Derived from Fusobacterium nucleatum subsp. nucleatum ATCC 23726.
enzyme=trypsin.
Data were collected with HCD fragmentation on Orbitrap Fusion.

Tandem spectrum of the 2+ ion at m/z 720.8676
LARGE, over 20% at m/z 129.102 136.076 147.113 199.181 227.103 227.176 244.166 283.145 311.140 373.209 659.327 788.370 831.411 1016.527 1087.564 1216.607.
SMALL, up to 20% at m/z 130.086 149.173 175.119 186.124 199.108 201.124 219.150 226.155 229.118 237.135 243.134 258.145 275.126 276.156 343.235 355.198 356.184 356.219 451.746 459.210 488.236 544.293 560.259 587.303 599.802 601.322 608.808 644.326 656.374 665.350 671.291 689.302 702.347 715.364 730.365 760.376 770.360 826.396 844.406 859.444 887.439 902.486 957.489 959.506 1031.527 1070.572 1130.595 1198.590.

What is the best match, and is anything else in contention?
YFVEN[+0.9840]GIHHVPK (fairly confident, 85%); else other (doubtful, 15%)

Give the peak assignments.
y1: 147.113
y2: 244.166
y3: 343.235
y8: 902.486
y8 2+: 451.746
y9: 1031.527
y10: 1130.595
b2: 311.140
y1-H2O: 129.102
y1-NH3: 130.086
y2-H2O: 226.155
a2: 283.145
Y immonium: 136.076